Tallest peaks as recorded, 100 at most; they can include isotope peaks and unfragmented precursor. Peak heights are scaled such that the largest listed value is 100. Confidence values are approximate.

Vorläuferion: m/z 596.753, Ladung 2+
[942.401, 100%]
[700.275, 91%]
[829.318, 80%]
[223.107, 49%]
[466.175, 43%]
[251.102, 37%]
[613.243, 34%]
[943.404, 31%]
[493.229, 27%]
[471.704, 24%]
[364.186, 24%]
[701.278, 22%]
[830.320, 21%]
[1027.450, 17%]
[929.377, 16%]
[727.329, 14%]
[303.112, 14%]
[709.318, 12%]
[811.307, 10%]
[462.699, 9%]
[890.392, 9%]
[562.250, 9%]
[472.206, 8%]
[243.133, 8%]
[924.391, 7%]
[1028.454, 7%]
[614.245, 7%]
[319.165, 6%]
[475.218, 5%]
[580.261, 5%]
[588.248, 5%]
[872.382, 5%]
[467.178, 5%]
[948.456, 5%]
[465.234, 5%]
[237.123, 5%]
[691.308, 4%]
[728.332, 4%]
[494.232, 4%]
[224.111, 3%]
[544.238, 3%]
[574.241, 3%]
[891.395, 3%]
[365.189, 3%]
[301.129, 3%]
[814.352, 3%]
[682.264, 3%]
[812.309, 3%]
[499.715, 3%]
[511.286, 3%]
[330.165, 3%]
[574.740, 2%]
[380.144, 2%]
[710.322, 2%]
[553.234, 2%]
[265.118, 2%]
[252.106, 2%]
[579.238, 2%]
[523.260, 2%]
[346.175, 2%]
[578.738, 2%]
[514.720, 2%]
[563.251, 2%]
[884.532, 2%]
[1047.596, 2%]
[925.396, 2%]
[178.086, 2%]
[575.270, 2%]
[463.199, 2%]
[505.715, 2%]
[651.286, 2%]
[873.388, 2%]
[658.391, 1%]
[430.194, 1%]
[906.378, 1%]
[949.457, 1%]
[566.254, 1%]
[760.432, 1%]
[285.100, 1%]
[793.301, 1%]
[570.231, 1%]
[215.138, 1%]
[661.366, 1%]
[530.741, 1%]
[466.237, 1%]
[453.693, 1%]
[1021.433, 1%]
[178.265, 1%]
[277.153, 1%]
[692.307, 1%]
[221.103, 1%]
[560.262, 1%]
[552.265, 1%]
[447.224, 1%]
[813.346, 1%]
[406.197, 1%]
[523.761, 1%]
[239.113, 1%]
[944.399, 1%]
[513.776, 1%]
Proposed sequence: SYLESFYHM[+15.9949] (prob. 99%)
Monoisotopic mass: 1191.4907 Da
Explained intensity: 88%
Cleavages seen: 8 of 8
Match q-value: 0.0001
Protein's organism: Homo sapiens
Precursor neutral mass: 1191.491 Da
Marked peaks: y2 (303.112), y3 (466.175), y4 (613.243), y5 (700.275), y6 (829.318), y7 (942.401), y7 2+ (471.704), y8 2+ (553.234), b2 (251.102), b3 (364.186), b4 (493.229), b5 (580.261), b6 (727.329), b7 (890.392), b8 (1027.450), y2-CH4SO (239.113), y2-H2O (285.100), y5-H2O (682.264), y6-H2O (811.307), y7-H2O (924.391), y7-H2O 2+ (462.699), b3-H2O (346.175), b4-H2O (475.218), b5-H2O (562.250), b6-H2O (709.318), b7-H2O (872.382), a2 (223.107), a4 (465.234), a5 (552.265), internal-LE-CO (215.138), internal-LE (243.133), internal-YL (277.153), internal-YH (301.129), internal-LES (330.165), internal-YLE (406.197), a2 isotope (224.111), b2 isotope (252.106), b3 isotope (365.189), y7-H2O 2+ isotope (463.199), a4 isotope (466.237), y3 isotope (467.178), y7 2+ isotope (472.206), b4 isotope (494.232), b5-H2O isotope (563.251), y4 isotope (614.245), y5 isotope (701.278), b6-H2O isotope (710.322), b6 isotope (728.332), y6-H2O isotope (812.309), y6 isotope (830.320), b7-H2O isotope (873.388), b7 isotope (891.395), y7-H2O isotope (925.396), y7 isotope (943.404), y7 2nd isotope (944.399), b8 isotope (1028.454)
Probably co-isolated: TYDYNFHSF/2 at m/z 597.25, with b2 (265.118), b3 (380.144), y5 (651.286), y6 (814.352), y7 (929.377)

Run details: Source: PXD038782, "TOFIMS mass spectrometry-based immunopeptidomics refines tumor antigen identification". Derived from Homo sapiens. Experimental condition: extract: HLA ligand immunoaffinity purification; method: Orbitrap Fusion Lumos DDA. Undigested sample; no protease applied. Fragmentation used: CID.